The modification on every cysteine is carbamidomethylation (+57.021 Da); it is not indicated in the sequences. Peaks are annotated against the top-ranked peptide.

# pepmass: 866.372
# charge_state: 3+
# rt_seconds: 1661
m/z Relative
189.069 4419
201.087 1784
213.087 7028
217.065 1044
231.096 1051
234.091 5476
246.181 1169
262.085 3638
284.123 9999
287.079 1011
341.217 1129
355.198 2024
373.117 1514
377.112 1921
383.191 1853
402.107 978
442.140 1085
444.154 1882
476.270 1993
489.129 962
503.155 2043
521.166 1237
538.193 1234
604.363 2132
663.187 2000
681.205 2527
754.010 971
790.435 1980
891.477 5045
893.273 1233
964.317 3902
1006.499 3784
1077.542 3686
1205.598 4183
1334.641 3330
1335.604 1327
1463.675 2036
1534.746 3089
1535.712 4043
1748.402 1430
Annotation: y2 +VK at 246.181, y4 +TE at 476.270, y5 +K at 604.363, y7 +GE at 790.435, y8 +T at 891.477, y9 +D at 1006.499, y10 +A at 1077.542, y12 +GA at 1205.598, y13 +E at 1334.641, y14 +E at 1463.675, b2 +CT at 262.085, b3 +D at 377.112, b5 +GS at 521.166, b8 +CPD at 893.273, b9 +A at 964.317, b5-H2O at 503.155, b6-H2O at 663.187, a2 at 234.091, internal AE at 201.087, internal PD at 213.087, internal TE at 231.096, internal PDA at 284.123, internal CPD at 373.117, internal PDAV at 383.191, internal CPDA at 444.154
Proposed peptide: CTDGSCPDAVAEEGAADTGEKTEVK
Match confidence: 0.99
Chemical formula: C102H165N29O46S2; Calculated monoisotopic mass: 2596.0905 Da; Bonds covered: 15 of 24; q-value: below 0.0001

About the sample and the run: Species of origin: Leishmania mexicana MHOM/GT/2001/U1103. Protease for the digest: trypsin. MS2 spectra: HCD, acquired on Q Exactive.